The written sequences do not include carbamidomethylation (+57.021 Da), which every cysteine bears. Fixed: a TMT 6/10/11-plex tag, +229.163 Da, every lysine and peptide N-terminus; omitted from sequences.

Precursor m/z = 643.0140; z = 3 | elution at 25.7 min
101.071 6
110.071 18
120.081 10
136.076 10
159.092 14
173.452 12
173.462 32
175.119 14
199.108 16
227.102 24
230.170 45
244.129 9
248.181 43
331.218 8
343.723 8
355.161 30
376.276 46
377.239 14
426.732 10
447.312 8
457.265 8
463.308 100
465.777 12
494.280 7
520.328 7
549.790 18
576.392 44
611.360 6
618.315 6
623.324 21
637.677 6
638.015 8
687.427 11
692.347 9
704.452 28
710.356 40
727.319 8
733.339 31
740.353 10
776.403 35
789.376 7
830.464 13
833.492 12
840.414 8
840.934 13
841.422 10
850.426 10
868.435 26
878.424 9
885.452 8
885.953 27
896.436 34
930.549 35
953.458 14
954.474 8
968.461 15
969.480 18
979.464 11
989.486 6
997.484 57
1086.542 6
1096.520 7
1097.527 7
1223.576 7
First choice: TYESWTPEQISK
Est. probability: 0.99
Alternatives: nothing close
Formula: C82[13C]8H137N17[15N]2O27; Mass error: +3.2 ppm; Explained intensity: 59%; Cleavages seen: 11 of 11; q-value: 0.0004; Source protein: Cytoplasmic dynein 2 heavy chain 1 (DYNC2H1, Q8NCM8); Protein positions: 3843-3854; Taxon: Homo sapiens; Residues the ladder does not order: none
Fragment matches: 463.31 (y2) | 997.48 (b6) | 376.28 (y1) | 230.17 (cleaved tag) | 576.39 (y3) | 710.36 (b4) | 930.55 (y6) | 896.44 (b5) | 355.16 (int(PEQ)) | 704.45 (y4) | 868.44 (a5) | 227.10 (int(PE)) | 623.32 (b3) | 199.11 (int(TP)) | 159.09 (imm(W)) | 465.78 (y6(2+)) | 833.49 (y5) | 979.46 (b6-H2O) | 687.43 (y4-NH3) | 136.08 (imm(Y)) | 878.42 (b5-H2O) | 692.35 (b4-H2O) | 457.27 (y6-NH3(2+)) | 343.72 (y4-H2O(2+)) | 331.22 (b1) | 1223.58 (b8) | 494.28 (b2) | 101.07 (imm(Q))
Probable second peptide in the scan: SMYETPSLEQDLER/3 at m/z 642.98, with 175.12 (y1) | 740.35 (b4) | 789.38 (y6) | 989.49 (y8) | 1086.54 (y9)

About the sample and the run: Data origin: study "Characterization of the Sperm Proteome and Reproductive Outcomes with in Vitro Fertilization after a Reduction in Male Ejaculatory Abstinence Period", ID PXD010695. The sample analysed here came from Homo sapiens. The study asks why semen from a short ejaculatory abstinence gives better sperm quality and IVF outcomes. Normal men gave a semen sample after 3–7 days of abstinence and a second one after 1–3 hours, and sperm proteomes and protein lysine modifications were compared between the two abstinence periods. Experimental condition: material: sperm from semen; clinical group: normal. Proteins were cut into peptides with trypsin. The instrument in this experiment was Orbitrap Fusion; ions were fragmented by HCD.